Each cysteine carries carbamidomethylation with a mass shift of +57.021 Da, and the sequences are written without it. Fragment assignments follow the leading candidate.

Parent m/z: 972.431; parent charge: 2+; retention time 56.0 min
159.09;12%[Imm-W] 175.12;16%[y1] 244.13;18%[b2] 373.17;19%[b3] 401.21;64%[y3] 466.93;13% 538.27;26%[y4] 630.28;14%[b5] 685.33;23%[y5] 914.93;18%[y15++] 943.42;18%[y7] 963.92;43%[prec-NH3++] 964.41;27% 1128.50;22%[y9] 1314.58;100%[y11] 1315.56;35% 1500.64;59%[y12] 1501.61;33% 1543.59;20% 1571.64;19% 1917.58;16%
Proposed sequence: DKEAWGENAEEFHPER (prob. 0.99)
Elemental formula: C84H118N24O30
Theoretical neutral mass: 1942.8446 Da
Intensity explained: 73%
Bond coverage: 11 of 15
Protein match: Bifunctional cytochrome P450/NADPH--P450 reductase (BATR1942_01195, A0ABN3Z921)
Residues: 366-381
Order not fixed by the main ion series: G6-E7, N8-A9, P14-E15

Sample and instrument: Organism(s): Bacillus atrophaeus ATCC 9372. Sample conditions: strain: ATCC 9372; material: spores; extract: SDS-PAGE single band, trypsin digest. Peptides were produced with trypsin as the protease. MS instrument: Q Exactive HF.